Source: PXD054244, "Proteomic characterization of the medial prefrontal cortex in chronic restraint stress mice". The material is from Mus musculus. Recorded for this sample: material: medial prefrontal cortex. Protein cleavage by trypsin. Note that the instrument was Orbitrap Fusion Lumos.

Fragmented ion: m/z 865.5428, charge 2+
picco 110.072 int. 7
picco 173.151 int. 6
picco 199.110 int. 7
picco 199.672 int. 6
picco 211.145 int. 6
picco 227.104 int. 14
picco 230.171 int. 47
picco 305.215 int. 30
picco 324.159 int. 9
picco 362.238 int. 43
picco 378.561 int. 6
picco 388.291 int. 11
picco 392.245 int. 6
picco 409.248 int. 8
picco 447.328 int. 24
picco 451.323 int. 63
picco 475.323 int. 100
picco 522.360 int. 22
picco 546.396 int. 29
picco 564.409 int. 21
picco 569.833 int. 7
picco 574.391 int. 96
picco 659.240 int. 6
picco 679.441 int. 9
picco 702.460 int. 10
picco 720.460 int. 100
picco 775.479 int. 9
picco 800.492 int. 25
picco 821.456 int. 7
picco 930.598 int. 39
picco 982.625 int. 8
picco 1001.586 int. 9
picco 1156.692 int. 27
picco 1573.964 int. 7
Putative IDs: {"[TMTpro]-GLVPEPLPTAK[TMTpro]": "secure, 99%"}
Mods: a TMTpro tag on the N-terminus and a TMTpro tag on K11
Chemical formula: C68[13C]14H138N14[15N]4O21
Calculated monoisotopic mass: 1729.0635 Da
Error: +4.4 ppm
Explained intensity: 78%
Bond coverage: 7 of 10
Neutral mass: 1729.071 Da
Residues the ladder does not order: P4-E5, P6-L7, P8-T9
Explained peaks:
* 451.323 = y1
* 522.360 = y2
* 720.460 = y4
* 930.598 = y6
* 1156.692 = y8
* 362.238 = b1
* 475.323 = b2
* 574.391 = b3
* 800.492 = b5
* 447.328 = a2
* 546.396 = a3
* 199.110 = PT internal
* 211.145 = PL internal
* 227.104 = PE internal
* 324.159 = PEP internal
* 409.248 = PLPT internal
* 305.215 = tag ion